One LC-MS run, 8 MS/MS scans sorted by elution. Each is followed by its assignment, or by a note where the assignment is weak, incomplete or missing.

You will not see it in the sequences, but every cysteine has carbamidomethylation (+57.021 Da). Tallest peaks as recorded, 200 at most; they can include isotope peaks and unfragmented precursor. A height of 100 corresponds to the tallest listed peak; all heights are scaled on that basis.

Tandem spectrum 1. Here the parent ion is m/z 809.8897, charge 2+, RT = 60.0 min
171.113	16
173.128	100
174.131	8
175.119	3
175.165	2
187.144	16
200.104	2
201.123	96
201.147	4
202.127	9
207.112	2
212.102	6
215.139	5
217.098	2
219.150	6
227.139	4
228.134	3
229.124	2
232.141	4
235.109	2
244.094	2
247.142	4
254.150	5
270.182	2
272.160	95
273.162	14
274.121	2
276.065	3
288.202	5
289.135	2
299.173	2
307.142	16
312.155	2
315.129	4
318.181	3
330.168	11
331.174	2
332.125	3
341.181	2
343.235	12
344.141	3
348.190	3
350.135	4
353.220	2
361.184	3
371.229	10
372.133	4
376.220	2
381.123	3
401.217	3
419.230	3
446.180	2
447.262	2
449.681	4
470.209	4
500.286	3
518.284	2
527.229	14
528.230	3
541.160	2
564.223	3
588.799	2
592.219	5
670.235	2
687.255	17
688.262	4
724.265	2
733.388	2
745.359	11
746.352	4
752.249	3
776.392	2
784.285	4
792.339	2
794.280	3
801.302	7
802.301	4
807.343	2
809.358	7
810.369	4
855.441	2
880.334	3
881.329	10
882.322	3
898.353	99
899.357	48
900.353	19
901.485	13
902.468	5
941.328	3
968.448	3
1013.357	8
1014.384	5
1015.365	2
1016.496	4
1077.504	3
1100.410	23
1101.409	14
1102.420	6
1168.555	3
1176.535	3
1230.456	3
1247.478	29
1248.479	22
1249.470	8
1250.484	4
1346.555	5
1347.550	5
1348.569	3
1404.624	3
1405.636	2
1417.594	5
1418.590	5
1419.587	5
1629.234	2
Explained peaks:
a2 187.144
b2 215.139
b3-H2O 312.155
b3 330.168
b3+i 331.174
y4 376.220
y5 447.262
y6-H2O 500.286
y6 518.284
y8 733.388
y10 901.485
y11 1016.496
y12 1176.535
y14 1404.624
y14+i 1405.636
Ranked matches:
#1 TIDLCDPASQAAAGTK (90%)
Calculated mass: 1617.7668 Da; Neutral mass: 1617.765 Da
Probable co-eluting peptide: TVAVFSDPNCGYCK/2 at m/z 809.35, with b2 201.123, b3 272.160, y2 307.142, b4 371.229, y3 470.209, y4 527.229, y6 801.302, y7 898.353, y9 1100.410, y10 1247.478, y11 1346.555, y12 1417.594

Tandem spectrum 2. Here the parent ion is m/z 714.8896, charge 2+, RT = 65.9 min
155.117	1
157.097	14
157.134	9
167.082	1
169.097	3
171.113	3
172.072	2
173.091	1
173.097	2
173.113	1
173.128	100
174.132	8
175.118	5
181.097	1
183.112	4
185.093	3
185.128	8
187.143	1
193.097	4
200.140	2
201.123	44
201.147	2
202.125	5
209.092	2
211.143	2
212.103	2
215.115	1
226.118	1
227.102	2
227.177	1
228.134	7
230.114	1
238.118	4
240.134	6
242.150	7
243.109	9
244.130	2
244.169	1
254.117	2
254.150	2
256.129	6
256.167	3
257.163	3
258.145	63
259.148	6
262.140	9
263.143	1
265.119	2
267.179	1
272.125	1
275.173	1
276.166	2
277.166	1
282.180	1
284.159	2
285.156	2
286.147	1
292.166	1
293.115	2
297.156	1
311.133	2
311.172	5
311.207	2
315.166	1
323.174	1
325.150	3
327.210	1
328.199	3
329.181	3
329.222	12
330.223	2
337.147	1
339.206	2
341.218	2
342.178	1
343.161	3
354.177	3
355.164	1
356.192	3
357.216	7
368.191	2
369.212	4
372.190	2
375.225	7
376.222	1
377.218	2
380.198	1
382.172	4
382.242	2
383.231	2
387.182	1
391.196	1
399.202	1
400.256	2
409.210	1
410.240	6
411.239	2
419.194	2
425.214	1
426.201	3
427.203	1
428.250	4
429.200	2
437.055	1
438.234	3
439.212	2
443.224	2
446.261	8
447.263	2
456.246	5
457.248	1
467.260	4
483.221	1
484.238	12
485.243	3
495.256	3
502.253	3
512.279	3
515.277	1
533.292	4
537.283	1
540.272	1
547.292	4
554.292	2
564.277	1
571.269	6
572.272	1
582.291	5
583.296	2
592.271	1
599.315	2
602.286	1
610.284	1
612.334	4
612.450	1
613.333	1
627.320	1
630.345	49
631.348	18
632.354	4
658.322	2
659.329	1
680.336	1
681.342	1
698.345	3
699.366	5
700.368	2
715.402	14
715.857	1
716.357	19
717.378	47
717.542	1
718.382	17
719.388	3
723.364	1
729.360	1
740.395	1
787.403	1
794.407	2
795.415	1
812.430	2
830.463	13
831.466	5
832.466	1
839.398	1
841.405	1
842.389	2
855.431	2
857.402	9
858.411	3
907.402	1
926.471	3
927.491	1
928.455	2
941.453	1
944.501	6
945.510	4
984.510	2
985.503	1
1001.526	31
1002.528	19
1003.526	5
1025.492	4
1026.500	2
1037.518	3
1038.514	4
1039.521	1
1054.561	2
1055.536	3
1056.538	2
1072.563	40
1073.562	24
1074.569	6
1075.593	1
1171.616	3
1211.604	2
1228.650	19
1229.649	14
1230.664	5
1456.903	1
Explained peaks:
int. VG 157.097
int. AL-CO 157.134
int. SP-H2O 167.082
int. VA 171.113
int. GN 172.072
a2 173.128
a2+i 174.132
b2-H2O 183.112
int. SP 185.093
int. AL 185.128
int. NI-CO 200.140
b2 201.123
b2+i 202.125
int. NI 228.134
int. PSA-H2O 238.118
b3-H2O 240.134
int. AGN 243.109
y2-H2O 244.130
int. PSA 256.129
int. VGV 256.167
b3 258.145
b3+i 259.148
y2 262.140
y2+i 263.143
int. SPS 272.125
int. GNI 285.156
int. NIS-H2O 297.156
int. NIS 315.166
b4-H2O 339.206
int. VAGN 342.178
int. SPSA 343.161
int. AGNI 356.192
b4 357.216
int. PSAL 369.212
int. GNIS 372.190
y3 375.225
a5 400.256
b5-H2O 410.240
b5 428.250
y4 446.261
y4+i 447.263
b6-H2O 467.260
int. PSALD 484.238
int. PSALD+i 485.243
y5-H2O 515.277
y5 533.292
b7-NH3 582.291
b7-NH3+i 583.296
b7 599.315
y6-H2O 612.334
y6-H2O+i 613.333
y6 630.345
y6+i 631.348
y6+2i 632.354
y7-H2O 699.366
y7-H2O+i 700.368
y7 717.378
y7+i 718.382
y7+2i 719.388
y8 830.463
y8+i 831.466
y8+2i 832.466
y9 944.501
y9+i 945.510
y10 1001.526
y10+i 1002.528
y10+2i 1003.526
b12-NH3 1037.518
b12-NH3+i 1038.514
b12-NH3+2i 1039.521
b12 1054.561
y11-NH3 1055.536
y11-NH3+i 1056.538
y11 1072.563
y11+i 1073.562
y11+2i 1074.569
y13 1228.650
y13+i 1229.649
Ranked matches:
#1 TVGVAGNISPSALDK (99%)
Calculated mass: 1427.7620 Da; Neutral mass: 1427.765 Da

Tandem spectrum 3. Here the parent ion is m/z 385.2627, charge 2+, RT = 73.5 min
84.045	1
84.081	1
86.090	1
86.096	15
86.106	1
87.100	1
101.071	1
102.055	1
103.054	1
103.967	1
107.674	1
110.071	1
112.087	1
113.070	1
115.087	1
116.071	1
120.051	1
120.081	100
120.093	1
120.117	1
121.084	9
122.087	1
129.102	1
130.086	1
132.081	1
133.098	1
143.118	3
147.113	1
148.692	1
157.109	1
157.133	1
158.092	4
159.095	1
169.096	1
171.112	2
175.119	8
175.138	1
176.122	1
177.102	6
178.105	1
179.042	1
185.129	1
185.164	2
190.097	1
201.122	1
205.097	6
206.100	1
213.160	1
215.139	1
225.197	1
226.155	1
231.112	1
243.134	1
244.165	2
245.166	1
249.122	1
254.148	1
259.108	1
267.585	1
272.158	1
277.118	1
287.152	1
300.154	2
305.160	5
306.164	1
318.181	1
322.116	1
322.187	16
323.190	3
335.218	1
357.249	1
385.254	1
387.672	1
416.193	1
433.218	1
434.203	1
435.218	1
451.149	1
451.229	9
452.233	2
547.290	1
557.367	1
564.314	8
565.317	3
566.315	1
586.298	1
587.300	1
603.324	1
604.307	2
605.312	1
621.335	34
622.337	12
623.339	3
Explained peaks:
imm(K-NH3) 84.081
imm(L/I) 86.096
imm(L/I)+i 87.100
y1-H2O 129.102
y1-NH3 130.086
y1 147.113
a2 185.164
b2 213.160
y2-H2O 226.155
y2 244.165
y2+i 245.166
y3 357.249
y5 557.367
Ranked matches:
#1 VLSLLPK (60%)
Neutral mass: 768.511 Da

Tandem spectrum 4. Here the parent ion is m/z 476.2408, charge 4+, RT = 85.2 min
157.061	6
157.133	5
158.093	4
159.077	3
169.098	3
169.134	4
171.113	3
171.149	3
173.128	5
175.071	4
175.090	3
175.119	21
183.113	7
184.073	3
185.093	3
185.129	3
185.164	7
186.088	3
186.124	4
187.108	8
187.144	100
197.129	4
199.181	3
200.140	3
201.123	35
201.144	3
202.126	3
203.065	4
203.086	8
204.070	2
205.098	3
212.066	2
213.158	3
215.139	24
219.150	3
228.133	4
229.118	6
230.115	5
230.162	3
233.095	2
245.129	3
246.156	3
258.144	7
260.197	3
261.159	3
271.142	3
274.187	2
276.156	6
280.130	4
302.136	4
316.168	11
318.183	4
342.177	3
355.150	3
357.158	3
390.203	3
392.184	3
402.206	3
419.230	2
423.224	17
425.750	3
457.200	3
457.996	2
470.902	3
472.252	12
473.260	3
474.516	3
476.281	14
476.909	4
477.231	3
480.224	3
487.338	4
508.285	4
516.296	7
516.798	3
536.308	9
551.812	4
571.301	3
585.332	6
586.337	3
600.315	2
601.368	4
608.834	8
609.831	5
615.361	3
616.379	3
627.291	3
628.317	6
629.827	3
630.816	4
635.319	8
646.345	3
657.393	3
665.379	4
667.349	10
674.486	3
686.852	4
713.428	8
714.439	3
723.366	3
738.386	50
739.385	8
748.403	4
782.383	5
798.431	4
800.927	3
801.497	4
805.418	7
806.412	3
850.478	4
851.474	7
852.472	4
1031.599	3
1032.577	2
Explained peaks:
y1-NH3 158.093
a2 175.071
y1 175.119
b2 203.065
b3 302.136
y7^2 425.750
y4 472.252
y5 585.332
y5+i 586.337
y11^2 686.852
y6 713.428
y13^2 800.927
y7 850.478
Ranked matches:
#1 SDVLDLYDMHKLPAER (90%)
Calculated mass: 1900.9353 Da; Neutral mass: 1900.934 Da
Probable co-eluting peptide: TLAMIFEK/2 at m/z 476.76, with b2 215.139, y2 276.156, y3 423.224, y4 536.308, y5 667.349, y6 738.386, b7 806.412

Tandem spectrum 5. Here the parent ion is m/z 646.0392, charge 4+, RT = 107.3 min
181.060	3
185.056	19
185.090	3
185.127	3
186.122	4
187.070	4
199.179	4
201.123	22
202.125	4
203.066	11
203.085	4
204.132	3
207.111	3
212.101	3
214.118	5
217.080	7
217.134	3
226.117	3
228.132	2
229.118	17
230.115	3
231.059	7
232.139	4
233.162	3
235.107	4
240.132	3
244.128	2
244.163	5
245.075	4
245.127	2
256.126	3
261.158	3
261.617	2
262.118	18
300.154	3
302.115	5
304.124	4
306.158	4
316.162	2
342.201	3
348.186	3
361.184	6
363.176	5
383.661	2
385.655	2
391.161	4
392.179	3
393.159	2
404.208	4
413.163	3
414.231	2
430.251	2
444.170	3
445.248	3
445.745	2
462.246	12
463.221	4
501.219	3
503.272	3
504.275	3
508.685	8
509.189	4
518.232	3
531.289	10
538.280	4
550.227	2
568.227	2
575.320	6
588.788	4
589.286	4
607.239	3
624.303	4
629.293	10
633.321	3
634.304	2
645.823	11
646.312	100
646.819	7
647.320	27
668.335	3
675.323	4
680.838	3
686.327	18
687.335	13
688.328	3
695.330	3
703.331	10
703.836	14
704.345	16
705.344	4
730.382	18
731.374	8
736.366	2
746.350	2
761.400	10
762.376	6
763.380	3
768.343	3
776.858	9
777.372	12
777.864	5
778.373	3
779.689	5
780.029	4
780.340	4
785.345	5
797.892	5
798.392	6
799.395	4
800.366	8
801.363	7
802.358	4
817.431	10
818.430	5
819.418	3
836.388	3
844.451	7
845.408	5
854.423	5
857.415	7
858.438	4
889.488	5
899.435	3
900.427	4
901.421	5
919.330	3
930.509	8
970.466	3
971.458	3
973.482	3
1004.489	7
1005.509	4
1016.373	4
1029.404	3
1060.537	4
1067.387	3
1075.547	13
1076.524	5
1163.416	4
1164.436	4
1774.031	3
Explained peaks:
a2 203.066
b2 231.059
y2 232.139
y3 363.176
y8^2 445.248
y4 462.246
y10^2 538.280
y5 575.320
y7 761.400
y8 889.488
y16^2 901.421
y10 1075.547
Ranked matches:
#1 DDPAEDHGYMDFIADKDAIVMGR (90%)
Calculated mass: 2580.1261 Da; Neutral mass: 2580.128 Da

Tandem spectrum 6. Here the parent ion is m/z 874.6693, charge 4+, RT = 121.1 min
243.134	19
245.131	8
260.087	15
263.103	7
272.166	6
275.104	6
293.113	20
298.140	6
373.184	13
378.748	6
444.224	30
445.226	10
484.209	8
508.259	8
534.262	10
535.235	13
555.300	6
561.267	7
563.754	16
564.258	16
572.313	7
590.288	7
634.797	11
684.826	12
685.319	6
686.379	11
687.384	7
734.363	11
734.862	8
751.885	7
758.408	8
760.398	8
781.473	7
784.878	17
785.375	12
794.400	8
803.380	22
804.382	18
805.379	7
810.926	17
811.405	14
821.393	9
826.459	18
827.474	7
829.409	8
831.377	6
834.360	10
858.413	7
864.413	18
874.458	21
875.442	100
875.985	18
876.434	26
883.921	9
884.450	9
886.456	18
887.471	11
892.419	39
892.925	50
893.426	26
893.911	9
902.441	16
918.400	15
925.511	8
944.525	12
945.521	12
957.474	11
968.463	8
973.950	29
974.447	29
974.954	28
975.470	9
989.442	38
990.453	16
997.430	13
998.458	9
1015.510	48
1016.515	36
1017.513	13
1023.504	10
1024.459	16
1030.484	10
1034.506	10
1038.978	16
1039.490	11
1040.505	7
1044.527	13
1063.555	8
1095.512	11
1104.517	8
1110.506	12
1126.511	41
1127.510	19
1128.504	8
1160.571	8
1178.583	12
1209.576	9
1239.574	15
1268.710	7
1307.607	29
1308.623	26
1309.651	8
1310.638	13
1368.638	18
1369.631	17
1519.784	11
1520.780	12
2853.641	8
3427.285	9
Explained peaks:
int. PFQ 373.184
y4 444.224
y4+i 445.226
int. EYEL 535.235
y10^2 563.754
y10^2+i 564.258
y5 572.313
y12^2 684.826
b6 686.379
b6+i 687.384
y13^2 734.363
y13^2+i 734.862
y14^2 784.878
y14^2+i 785.375
y7 803.380
y7+i 804.382
y7+2i 805.379
y15-H2O^2 811.405
y17-NH3^2 883.921
b8 886.456
y17^2 892.419
y17^2+i 892.925
y17^2+2i 893.426
y8 918.400
y18^2 973.950
y18^2+i 974.447
y18^2+2i 974.954
y9 989.442
y9+i 990.453
b9 1015.510
b9+i 1016.515
b9+2i 1017.513
y10 1126.511
y10+i 1127.510
y10+2i 1128.504
b10-H2O 1160.571
b10 1178.583
y11 1239.574
b11 1307.607
y12 1368.638
y12+i 1369.631
Ranked matches:
#1 LPFQTVAEEYELEYGSATVEIHADACKPGDR (90%)
Calculated mass: 3494.6300 Da; Neutral mass: 3494.648 Da

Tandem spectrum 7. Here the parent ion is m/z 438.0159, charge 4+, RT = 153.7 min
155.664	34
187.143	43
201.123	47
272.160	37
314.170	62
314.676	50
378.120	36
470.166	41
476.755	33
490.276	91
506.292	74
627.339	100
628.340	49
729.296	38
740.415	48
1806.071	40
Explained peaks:
b2 201.123
int. ITG 272.160
y5^2 314.170
y4 490.276
y9^2 506.292
y5 627.339
y5+i 628.340
y6 740.415
Ranked matches:
#1 VTLTPLITGLIHAFPR (90%)
Calculated mass: 1748.0349 Da; Neutral mass: 1748.034 Da

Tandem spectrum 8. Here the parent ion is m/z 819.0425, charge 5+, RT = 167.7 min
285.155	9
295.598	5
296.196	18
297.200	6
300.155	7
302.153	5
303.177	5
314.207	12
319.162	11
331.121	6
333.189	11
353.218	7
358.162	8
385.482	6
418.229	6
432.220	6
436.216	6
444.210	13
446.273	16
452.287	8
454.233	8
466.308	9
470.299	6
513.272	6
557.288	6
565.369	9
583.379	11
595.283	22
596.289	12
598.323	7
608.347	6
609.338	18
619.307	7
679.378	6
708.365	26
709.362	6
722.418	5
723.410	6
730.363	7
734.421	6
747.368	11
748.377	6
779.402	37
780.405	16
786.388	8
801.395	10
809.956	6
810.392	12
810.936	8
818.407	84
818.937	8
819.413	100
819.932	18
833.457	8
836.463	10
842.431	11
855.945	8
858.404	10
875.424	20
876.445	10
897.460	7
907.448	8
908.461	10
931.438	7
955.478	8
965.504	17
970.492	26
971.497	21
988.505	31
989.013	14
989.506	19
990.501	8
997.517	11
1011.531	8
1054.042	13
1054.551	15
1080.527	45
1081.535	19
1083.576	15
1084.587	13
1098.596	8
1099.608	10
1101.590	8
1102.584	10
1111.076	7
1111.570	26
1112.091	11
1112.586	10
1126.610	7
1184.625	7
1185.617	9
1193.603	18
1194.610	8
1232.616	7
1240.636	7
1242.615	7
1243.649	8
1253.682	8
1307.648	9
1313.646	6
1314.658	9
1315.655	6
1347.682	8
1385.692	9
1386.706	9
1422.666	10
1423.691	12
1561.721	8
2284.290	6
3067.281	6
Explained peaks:
b3-H2O 296.196
b3-H2O+i 297.200
int. IAD 300.155
b3 314.207
y3 319.162
y4 418.229
b5-H2O 466.308
b6-H2O 565.369
b6 583.379
y7 747.368
y7+i 748.377
y8-NH3 858.404
y8 875.424
y9-H2O 970.492
y9-H2O+i 971.497
y9 988.505
y9+i 989.506
y9+2i 990.501
y10-H2O 1083.576
y10-H2O+i 1084.587
y10 1101.590
y10+i 1102.584
y11 1232.616
y12 1347.682
Ranked matches:
#1 ITVLGVPDKPGIAYQILGPIADANIDVDMIIQNQSVDGK (90%)
Calculated mass: 4090.1660 Da; Neutral mass: 4090.176 Da

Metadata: Organism of origin: Cupriavidus metallidurans CH34. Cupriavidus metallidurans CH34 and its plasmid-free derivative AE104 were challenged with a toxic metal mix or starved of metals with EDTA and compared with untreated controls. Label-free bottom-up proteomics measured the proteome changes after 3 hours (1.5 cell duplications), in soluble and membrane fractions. Sample details: medium: Tris-buffered mineral salt medium with sodium gluconate. Digestion protease: trypsin. These are HCD spectra acquired on Orbitrap Exploris 480.